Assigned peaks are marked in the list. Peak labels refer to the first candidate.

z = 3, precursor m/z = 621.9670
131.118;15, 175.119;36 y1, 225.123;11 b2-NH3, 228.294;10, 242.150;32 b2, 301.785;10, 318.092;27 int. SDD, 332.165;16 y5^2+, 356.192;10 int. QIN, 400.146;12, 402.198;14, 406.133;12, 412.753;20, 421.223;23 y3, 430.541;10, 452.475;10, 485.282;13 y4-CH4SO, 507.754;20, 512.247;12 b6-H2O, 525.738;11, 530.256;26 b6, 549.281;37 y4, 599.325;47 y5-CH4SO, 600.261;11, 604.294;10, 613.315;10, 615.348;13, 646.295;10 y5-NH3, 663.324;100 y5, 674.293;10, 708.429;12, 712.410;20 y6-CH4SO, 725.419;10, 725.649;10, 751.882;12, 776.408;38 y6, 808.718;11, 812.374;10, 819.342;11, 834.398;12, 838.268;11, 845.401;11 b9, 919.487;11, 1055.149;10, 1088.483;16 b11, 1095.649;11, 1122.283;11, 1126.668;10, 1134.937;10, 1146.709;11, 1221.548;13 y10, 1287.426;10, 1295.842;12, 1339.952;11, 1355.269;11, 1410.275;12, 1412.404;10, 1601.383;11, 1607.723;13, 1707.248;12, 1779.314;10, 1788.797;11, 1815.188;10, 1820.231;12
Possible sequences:
* IQSSGGLSDDQINQM(ox)VR (high)
Matched intensity: 49% | Backbone bonds with an ion: 9 of 16 | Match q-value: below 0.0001

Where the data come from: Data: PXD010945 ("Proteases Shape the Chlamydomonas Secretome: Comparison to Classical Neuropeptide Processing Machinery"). The biological material was derived from Chlamydomonas reinhardtii. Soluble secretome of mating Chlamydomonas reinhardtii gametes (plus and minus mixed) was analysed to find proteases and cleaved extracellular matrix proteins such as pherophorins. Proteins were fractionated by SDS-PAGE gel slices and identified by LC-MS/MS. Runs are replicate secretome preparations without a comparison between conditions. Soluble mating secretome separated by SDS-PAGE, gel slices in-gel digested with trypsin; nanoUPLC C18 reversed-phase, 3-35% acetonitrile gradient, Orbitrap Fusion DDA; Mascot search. Recorded for this sample: material: soluble secretome of mating gametes; extract: SDS-PAGE gel slice, tryptic digest. Protease for the digest: trypsin. The measurements were made on Orbitrap Fusion.